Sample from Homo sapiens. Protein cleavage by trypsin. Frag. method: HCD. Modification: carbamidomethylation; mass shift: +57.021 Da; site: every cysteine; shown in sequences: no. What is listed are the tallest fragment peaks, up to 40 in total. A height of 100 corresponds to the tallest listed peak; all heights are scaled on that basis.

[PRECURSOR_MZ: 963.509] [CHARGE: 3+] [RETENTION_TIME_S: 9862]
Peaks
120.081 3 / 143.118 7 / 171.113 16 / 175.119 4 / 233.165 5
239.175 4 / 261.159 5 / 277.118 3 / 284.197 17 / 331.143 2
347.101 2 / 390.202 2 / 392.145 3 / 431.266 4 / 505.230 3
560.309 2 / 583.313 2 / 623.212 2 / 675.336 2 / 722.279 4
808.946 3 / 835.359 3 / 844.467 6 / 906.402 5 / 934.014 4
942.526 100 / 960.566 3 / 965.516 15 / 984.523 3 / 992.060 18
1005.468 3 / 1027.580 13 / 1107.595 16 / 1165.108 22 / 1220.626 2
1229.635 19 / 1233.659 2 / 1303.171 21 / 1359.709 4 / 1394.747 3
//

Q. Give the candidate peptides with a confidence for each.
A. AVIFEDCAVPVANRIGSEGQGFLIAVR (confidence 0.99)

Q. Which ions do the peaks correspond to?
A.
F immonium: 120.08
a2: 143.12
b2: 171.11
y1: 175.12
internal IF-CO: 233.17
internal IF: 261.16
internal FE: 277.12
b3: 284.20
internal CAV: 331.14
internal DCA: 347.10
internal IFE: 390.20
internal FED: 392.15
b4: 431.27
internal IFED: 505.23
b5: 560.31
b6: 675.34
y15 2+: 808.95
b7: 835.36
y16 2+: 844.47
b8: 906.40
y18-NH3 2+: 934.01
y18 2+: 942.53
y9: 960.57
y19 2+: 992.06
b9: 1005.47
y20 2+: 1027.58
y21 2+: 1107.60
y22 2+: 1165.11
y23-H2O 2+: 1220.63
y23 2+: 1229.64
y12: 1233.66
y24 2+: 1303.17
y25 2+: 1359.71

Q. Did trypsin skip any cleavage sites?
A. Missed cleavage count: 1; located after R14.

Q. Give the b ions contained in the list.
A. b2, b3, b4, b5, b6, b7, b8 and b9.

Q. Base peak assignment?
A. The signal at m/z 942.526 corresponds to y18 2+, namely the last 18 residues (PVANRIGSEGQGFLIAVR), charge 2+.